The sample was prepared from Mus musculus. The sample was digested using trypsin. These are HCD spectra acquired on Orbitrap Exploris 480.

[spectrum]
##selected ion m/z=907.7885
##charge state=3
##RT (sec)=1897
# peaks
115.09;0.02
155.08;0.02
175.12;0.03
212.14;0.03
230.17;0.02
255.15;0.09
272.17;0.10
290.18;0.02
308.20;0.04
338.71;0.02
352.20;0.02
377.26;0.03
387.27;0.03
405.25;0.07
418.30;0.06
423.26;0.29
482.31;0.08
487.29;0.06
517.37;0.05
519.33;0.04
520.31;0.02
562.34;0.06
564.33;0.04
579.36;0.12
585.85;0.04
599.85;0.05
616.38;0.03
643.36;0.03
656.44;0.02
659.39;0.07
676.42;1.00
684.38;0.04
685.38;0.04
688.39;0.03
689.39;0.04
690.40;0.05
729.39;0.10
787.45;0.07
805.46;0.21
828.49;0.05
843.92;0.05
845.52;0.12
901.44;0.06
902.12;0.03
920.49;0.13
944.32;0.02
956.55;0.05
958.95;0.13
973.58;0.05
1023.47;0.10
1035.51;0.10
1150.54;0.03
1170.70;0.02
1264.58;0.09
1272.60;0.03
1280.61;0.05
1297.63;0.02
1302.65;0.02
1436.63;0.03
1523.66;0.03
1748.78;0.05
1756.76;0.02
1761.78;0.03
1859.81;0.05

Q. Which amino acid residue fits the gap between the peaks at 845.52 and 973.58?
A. The spacing of 128.06 matches glutamine (Q), whose residue mass is 128.06.

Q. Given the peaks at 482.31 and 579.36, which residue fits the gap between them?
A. The gap amounts to 97.05; the matching residue is proline (P) at residue mass 97.05.

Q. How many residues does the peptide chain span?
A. It contains 23 residues.

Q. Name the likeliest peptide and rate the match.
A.
#1 (tmtpro)-IVRGDQPGASGDNDDDEPPPLPR [very strong]

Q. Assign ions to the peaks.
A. [(676.42, "y6"), (423.26, "b5++"), (805.46, "y7"), (958.95, "b16++"), (920.49, "y8"), (579.36, "y5"), (845.52, "b5"), (729.39, "b12++"), (1023.47, "b17++"), (1035.51, "y9"), (272.17, "y2"), (1264.58, "y11"), (255.15, "y2-NH3"), (482.31, "y4"), (787.45, "y7-H2O"), (659.39, "y6-NH3"), (405.25, "internal PPPL"), (562.34, "y5-NH3"), (418.30, "b1"), (901.44, "b15++"), (487.29, "b6++"), (843.92, "b14++"), (828.49, "b5-NH3"), (956.55, "b6-NH3"), (599.85, "b9++"), (517.37, "b2"), (973.58, "b6"), (1859.81, "y18-NH3"), (1748.78, "y17"), (564.33, "b8++"), (308.20, "internal PPL"), (175.12, "y1"), (643.36, "b10++"), (902.12, "prec-NH3+++"), (1523.66, "y14"), (1436.63, "y13"), (1150.54, "y10"), (290.18, "y5++"), (656.44, "b3-NH3"), (155.08, "internal PG"), (338.71, "y6++")]

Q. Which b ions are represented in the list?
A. b1, b2, b5, b6, b8, b9, b10, b12, b14, b15, b16 and b17.

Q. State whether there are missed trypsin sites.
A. 1; cleavage was missed after R3.